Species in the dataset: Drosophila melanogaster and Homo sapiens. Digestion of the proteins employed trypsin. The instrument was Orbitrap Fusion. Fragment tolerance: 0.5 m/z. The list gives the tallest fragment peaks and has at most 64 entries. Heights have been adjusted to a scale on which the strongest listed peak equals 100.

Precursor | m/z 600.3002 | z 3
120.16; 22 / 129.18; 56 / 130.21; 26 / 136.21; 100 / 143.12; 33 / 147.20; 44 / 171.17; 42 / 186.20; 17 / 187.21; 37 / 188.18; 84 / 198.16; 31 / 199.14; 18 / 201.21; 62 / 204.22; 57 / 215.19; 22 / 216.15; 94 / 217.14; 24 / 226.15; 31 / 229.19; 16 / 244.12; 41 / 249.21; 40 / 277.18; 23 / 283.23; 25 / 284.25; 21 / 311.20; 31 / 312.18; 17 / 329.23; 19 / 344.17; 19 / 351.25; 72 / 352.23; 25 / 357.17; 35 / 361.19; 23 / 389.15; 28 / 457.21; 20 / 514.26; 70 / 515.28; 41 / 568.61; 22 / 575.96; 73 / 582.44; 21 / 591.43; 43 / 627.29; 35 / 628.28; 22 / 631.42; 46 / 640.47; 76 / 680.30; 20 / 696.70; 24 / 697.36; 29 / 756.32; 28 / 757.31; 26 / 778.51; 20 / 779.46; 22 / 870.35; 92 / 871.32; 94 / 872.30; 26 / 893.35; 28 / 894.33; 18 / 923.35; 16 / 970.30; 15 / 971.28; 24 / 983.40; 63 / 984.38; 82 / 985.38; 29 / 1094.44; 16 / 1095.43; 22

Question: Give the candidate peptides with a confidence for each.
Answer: ENYLEGTVNVEKFEK 99%

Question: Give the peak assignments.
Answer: {"y1": 147.20, "y5": 680.30, "y6": 779.46, "y7": 893.35, "y10++": 575.96, "y11++": 640.47, "y12++": 697.36, "y13++": 778.51, "b2": 244.12, "y1-H2O": 129.18, "b3-H2O": 389.15, "a2": 216.15, "immonium F": 120.16, "immonium Y": 136.21, "y7 iso1": 894.33}

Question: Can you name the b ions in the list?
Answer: b2.

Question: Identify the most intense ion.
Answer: m/z 136.21, ion immonium Y, the immonium ion of tyrosine.

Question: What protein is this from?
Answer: Exosome complex exonuclease RRP44 (Dis3-RA, I1WYH0, Drosophila melanogaster), residues 283 to 297 (not unique: other genes encoding it, 1).

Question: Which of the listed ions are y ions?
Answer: y1, y5, y6, y7, y10, y11, y12 and y13.